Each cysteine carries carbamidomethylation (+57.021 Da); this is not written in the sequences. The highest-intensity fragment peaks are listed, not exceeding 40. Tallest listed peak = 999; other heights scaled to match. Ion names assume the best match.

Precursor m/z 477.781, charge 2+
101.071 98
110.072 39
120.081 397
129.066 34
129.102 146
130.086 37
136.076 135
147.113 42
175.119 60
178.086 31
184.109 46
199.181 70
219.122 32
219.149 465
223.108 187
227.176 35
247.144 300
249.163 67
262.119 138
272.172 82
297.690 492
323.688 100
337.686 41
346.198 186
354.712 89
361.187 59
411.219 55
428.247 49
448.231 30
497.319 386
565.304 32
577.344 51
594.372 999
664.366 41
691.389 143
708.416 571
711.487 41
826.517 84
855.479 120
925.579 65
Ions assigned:
120.081  immonium F
175.119  y1
219.149  a2
247.144  b2
249.163  y4++
262.119  FN internal
272.172  y2
297.690  y5++
346.198  y6-NH3++
354.712  y6++
361.187  b3
428.247  y7++
497.319  y4
577.344  y5-NH3
594.372  y5
691.389  y6-NH3
708.416  y6
855.479  y7
First choice: VFNPPKPR
Match probability: 99%
Could also be: n/a
Mods: none
Chemical formula: C45H71N13O10
Intensity explained: 77%
Bond coverage: 6 of 7
Taxon: Saccharomyces cerevisiae
Precursor neutral mass: 953.547 Da
Peptide ends: one end was not made by the enzyme

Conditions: The biological material was derived from Saccharomyces cerevisiae. Protein digestion was performed with trypsin. The data come from Orbitrap Exploris 480.